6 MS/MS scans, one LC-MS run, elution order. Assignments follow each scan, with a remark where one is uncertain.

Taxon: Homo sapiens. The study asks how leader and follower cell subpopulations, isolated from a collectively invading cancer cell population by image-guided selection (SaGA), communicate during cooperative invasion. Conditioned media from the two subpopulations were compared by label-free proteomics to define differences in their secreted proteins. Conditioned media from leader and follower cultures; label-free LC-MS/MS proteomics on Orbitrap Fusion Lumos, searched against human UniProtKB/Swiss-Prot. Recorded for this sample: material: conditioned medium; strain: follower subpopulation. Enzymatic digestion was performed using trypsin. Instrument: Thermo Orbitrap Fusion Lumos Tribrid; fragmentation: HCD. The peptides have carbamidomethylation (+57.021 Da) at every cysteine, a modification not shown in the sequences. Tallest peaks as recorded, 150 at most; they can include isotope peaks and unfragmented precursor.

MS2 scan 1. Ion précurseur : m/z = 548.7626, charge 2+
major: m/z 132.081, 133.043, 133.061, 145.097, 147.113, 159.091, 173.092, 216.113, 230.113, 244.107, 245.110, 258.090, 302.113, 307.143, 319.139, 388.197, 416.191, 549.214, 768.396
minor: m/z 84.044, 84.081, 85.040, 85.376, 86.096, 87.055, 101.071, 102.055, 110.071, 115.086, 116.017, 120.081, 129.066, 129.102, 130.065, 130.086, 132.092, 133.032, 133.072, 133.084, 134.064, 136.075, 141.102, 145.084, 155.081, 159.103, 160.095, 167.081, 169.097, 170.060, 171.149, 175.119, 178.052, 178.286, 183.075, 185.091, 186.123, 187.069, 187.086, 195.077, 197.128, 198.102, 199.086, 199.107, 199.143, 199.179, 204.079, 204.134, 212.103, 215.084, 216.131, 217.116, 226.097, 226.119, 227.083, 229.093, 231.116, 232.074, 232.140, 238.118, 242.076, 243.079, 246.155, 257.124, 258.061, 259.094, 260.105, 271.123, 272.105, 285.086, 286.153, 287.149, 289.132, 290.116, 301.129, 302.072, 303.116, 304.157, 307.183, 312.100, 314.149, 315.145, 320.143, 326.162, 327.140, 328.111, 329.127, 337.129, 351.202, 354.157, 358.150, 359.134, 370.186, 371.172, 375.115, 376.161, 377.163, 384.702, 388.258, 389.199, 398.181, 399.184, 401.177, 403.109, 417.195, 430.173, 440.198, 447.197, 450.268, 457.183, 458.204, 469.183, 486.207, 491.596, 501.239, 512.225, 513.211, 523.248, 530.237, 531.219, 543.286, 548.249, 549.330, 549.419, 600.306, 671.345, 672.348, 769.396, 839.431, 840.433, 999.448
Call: PCAPGAPAEAR, 60%
Marked peaks: 84.044 is immonium E-H2O; 102.055 is immonium E; 133.043 is immonium C(cam); 175.119 is y1; 246.155 is y2; 258.090 is b2; 259.094 is b2 isotope; 301.129 is a3; 329.127 is b3; 384.702 is y8++; 543.286 is y5; 671.345 is y7; 672.348 is y7 isotope; 768.396 is y8; 769.396 is y8 isotope; 839.431 is y9; 840.433 is y9 isotope

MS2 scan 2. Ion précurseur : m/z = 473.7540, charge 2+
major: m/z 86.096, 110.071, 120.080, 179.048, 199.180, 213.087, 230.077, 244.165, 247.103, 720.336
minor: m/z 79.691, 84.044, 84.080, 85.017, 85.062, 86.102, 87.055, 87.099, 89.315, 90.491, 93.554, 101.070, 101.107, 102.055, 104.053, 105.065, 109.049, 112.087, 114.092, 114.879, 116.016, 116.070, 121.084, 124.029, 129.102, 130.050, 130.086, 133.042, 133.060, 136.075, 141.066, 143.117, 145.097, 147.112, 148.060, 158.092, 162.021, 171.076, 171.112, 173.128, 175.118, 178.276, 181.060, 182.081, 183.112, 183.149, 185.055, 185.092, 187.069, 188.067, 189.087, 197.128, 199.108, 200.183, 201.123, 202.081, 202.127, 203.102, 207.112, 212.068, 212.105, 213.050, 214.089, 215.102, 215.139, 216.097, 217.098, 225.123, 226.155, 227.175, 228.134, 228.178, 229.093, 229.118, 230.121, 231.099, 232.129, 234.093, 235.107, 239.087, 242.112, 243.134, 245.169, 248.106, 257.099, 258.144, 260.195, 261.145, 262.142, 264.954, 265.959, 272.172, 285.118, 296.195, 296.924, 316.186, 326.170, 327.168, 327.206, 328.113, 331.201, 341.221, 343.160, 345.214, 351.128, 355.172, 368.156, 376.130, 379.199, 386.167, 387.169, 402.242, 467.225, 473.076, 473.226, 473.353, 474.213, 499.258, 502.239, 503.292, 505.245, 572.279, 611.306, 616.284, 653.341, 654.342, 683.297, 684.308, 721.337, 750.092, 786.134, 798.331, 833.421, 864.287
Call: LISQCTPK, 85%
Elemental formula: C40H71N11O13S; Protein: Malate dehydrogenase, mitochondrial (MDH2, P40926); Residues the ladder does not order: S3-Q4
Marked peaks: 84.044 is immonium Q-NH3; 84.080 is immonium K-NH3; 86.096 is immonium L/I; 87.099 is immonium L/I isotope; 101.070 is immonium Q; 101.107 is immonium K; 129.102 is y1-H2O; 130.086 is y1-NH3; 133.042 is immonium C(cam); 147.112 is y1; 199.180 is a2; 200.183 is a2 isotope; 226.155 is y2-H2O; 227.175 is b2; 228.178 is b2 isotope; 244.165 is y2; 245.169 is y2 isotope; 296.195 is b3-H2O; 327.206 is y3-H2O; 345.214 is y3; 376.130 is int SQC; 505.245 is y4; 616.284 is y5-NH3; 720.336 is y6; 721.337 is y6 isotope; 833.421 is y7

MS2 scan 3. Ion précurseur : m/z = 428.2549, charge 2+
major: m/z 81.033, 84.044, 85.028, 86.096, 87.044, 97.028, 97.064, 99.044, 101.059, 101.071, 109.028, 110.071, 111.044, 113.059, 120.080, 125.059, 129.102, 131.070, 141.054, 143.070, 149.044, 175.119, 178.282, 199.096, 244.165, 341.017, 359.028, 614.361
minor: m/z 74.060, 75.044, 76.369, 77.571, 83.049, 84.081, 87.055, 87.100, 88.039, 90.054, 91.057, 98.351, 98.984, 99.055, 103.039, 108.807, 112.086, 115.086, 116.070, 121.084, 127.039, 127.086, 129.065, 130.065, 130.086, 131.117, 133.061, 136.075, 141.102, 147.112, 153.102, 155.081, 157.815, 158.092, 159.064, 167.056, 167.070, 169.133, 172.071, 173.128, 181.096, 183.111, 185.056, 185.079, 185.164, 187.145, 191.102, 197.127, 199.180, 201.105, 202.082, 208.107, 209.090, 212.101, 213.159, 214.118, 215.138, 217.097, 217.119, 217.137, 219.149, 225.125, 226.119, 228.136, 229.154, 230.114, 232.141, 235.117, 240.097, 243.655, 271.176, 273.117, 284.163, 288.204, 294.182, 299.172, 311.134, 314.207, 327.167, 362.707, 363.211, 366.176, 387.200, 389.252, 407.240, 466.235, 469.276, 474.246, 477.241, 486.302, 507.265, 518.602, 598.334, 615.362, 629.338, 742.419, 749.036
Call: IQGAPTIR, 90%
Elemental formula: C37H66N12O11; Protein: Insulin-like growth factor-binding protein 2 (IGFBP2, P18065); Residues the ladder does not order: none
Marked peaks: 74.060 is immonium T; 84.044 is immonium Q-NH3; 86.096 is immonium L/I; 87.100 is immonium L/I isotope; 101.071 is immonium Q; 112.086 is immonium R-NH3; 158.092 is y1-NH3; 175.119 is y1; 225.125 is b2-NH3; 243.655 is y4++; 271.176 is a3; 288.204 is y2; 299.172 is b3; 362.707 is y7-H2O++; 389.252 is y3; 469.276 is y4-NH3; 486.302 is y4; 614.361 is y6; 615.362 is y6 isotope; 742.419 is y7

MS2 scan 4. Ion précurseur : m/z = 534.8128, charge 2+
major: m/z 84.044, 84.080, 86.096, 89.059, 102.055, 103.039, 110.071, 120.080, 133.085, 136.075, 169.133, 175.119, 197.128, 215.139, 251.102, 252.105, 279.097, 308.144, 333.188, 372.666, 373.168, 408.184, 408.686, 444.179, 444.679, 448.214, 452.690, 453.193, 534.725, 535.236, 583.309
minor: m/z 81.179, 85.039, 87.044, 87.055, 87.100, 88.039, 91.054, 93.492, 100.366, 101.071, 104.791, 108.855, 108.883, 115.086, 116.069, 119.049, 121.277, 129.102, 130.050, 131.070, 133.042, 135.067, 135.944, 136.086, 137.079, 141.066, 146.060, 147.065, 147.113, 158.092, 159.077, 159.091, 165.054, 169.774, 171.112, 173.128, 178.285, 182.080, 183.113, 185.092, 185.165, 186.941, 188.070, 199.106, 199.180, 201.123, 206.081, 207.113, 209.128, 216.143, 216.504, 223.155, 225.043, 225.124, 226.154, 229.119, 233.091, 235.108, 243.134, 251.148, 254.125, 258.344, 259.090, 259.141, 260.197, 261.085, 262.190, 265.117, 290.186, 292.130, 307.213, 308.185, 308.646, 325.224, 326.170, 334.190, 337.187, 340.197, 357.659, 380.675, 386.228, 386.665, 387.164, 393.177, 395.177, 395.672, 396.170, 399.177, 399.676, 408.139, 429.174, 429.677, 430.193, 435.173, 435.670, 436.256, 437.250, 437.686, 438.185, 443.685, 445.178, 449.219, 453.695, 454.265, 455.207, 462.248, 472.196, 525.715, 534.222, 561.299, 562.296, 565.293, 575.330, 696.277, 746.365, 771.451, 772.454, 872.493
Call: VPTPVITWR, 50%
Marked peaks: 86.096 is immonium L/I; 87.100 is immonium L/I isotope; 158.092 is y1-NH3; 159.091 is immonium W; 169.133 is a2; 175.119 is y1; 197.128 is b2; 386.228 is y6++; 462.248 is y3; 575.330 is y4; 771.451 is y6; 772.454 is y6 isotope; 872.493 is y7

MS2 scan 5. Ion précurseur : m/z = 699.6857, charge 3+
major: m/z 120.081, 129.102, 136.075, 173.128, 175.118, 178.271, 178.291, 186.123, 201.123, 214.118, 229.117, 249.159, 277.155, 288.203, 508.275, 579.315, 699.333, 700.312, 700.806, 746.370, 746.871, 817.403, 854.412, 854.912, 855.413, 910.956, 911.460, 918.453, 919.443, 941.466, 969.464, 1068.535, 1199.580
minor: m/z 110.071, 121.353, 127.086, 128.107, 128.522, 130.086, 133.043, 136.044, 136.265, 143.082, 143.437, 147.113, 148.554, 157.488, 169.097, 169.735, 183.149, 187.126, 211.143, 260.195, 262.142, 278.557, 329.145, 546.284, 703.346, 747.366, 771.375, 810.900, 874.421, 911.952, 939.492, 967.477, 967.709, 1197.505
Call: not identified

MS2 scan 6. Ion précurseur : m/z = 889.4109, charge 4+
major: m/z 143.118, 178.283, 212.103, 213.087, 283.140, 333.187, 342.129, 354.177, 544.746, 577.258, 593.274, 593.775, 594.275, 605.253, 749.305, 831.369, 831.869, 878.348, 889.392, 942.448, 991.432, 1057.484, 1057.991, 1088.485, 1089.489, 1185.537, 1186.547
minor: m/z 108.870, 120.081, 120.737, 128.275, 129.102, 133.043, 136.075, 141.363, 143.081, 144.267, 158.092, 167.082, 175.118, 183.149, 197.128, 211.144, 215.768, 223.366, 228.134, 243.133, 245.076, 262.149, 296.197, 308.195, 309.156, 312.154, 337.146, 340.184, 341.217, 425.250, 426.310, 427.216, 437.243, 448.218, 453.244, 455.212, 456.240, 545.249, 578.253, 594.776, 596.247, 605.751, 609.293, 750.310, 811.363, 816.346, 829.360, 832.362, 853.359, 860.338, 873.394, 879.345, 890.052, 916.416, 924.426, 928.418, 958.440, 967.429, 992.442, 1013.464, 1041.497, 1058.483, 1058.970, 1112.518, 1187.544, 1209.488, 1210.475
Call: LGLGIDEDEVAAEEPNAAVPDEIPPLEGDEDASR + a sodium ion in place of a proton (+21.982 Da) (site open), 40%
Marked peaks: 143.081 is int AA; 143.118 is a2; 158.092 is y1-NH3; 175.118 is y1; 183.149 is int IP-CO; 197.128 is int VP; 211.144 is int IP; 212.103 is int PN; 228.134 is int GLG; 243.133 is int EI; 245.076 is int DE; 262.149 is y2; 283.140 is int PNA; 308.195 is int IPP; 333.187 is y3; 340.184 is int EIP; 341.217 is b4; 354.177 is int PNAA; 448.218 is y4; 453.244 is int PNAAV; 544.746 is y10++; 545.249 is y10++ isotope; 577.258 is y5; 593.274 is y11++; 593.775 is y11++ isotope; 594.275 is y11++ 2nd isotope; 594.776 is y11++ 3rd isotope; 749.305 is y7; 750.310 is y7 isotope; 831.369 is y15++; 831.869 is y15++ isotope; 860.338 is y8-H2O; 878.348 is y8; 879.345 is y8 isotope; 916.416 is y17++; 924.426 is b9-H2O; 942.448 is b9; 991.432 is y9; 992.442 is y9 isotope; 1041.497 is b10; 1057.484 is y20++; 1057.991 is y20++ isotope; 1058.483 is y20++ 2nd isotope; 1088.485 is y10; 1089.489 is y10 isotope; 1185.537 is y11; 1186.547 is y11 isotope; 1187.544 is y11 2nd isotope